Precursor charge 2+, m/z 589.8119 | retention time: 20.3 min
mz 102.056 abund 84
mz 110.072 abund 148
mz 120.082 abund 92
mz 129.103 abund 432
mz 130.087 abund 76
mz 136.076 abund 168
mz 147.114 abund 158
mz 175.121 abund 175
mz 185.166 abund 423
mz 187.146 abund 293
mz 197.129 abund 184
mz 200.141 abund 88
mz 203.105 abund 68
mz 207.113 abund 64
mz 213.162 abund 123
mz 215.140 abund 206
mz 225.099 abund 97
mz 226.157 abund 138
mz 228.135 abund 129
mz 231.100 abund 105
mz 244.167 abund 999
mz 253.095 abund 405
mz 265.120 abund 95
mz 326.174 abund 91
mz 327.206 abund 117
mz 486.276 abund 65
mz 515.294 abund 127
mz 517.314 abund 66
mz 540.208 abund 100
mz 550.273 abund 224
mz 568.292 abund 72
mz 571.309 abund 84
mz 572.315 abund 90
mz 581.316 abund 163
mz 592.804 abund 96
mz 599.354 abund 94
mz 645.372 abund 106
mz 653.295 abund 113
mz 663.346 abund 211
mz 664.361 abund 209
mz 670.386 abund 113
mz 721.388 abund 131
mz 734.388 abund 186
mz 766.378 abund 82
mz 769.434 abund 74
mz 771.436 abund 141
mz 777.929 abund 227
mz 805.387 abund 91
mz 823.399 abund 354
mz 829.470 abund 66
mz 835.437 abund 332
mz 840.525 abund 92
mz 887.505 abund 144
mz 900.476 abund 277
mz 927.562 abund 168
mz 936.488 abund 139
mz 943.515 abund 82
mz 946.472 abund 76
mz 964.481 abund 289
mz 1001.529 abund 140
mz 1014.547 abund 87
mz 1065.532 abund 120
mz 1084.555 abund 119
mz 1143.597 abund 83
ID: ITETAIDM(ox)LR [very high, 99%]
Formula: C49H87N13O18S
Calculated mass: 1177.6013 Da
Precursor mass error: +6.8 ppm
Intensity explained: 30%
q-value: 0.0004
Protein match: Ketoisovalerate oxidoreductase subunit VorB (DEACI_0621, A0A8S0Y1U5)
Residues: 259-268
Protein's organism: Acididesulfobacillus acetoxydans
Order taken from the database: D7-L9
Peak assignments: [(835.437, "y7"), (187.146, "a2"), (964.481, "y8"), (900.476, "y8-CH4SO"), (550.273, "y4"), (663.346, "y5"), (215.140, "b2"), (734.388, "y6"), (197.129, "b2-H2O"), (175.121, "y1"), (771.436, "y7-CH4SO"), (1001.529, "y9-CH4SO"), (1065.532, "y9"), (599.354, "y5-CH4SO"), (326.174, "b3-H2O"), (102.056, "imm(E)"), (946.472, "y8-H2O")]
Looks chimeric with: DHSAELLGIPK, charge 2, m/z 590.33; its peaks: y1 147.114, y2 244.167, b2 253.095, b5 540.208, b6 653.295, b7 766.378, b8 823.399, y8 840.525, b9 936.488

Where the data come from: Source species: Acididesulfobacillus acetoxydans. Recorded for this sample: strain: DSM 29876; material: cells; medium: anoxic basal medium with glycerol and yeast extract; time: mid-exponential phase; treatment: nitrate as electron acceptor (20 mM nitrate). Proteins were subjected to digestion with trypsin. Setup: Orbitrap Exploris 480, HCD.